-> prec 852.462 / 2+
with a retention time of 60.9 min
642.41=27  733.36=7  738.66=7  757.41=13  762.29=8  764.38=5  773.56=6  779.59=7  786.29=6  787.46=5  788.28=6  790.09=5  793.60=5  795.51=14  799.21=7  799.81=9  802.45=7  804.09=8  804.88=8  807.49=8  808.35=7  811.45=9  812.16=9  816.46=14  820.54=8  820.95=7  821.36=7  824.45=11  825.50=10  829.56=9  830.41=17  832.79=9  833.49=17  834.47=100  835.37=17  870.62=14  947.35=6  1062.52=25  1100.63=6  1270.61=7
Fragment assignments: y6 = 642.41, y7 +D = 757.41, y10 +EVD = 1100.63, y12 +AV = 1270.61, b4 = 733.36, b6 +VD = 947.35, b7 +D = 1062.52
Possible identities:
#1 (+304.21)-EAVEVDDAPTVVR: firm
Formula: C67[13C]7H123N17[15N]2O26; Intensity explained: 19%; Bonds covered: 5 of 12; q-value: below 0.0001; Species: Streptomyces formicae

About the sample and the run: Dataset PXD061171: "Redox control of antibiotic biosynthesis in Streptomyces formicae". Organism: Streptomyces formicae. Recorded for this sample: material: whole-cell biomass; medium: SFM agar; time: 5 days growth. Proteolysis: trypsin. Instrument used: Orbitrap Eclipse. Fragmentation used: CID. Fragment masses are of low resolution, good to about 0.5 m/z.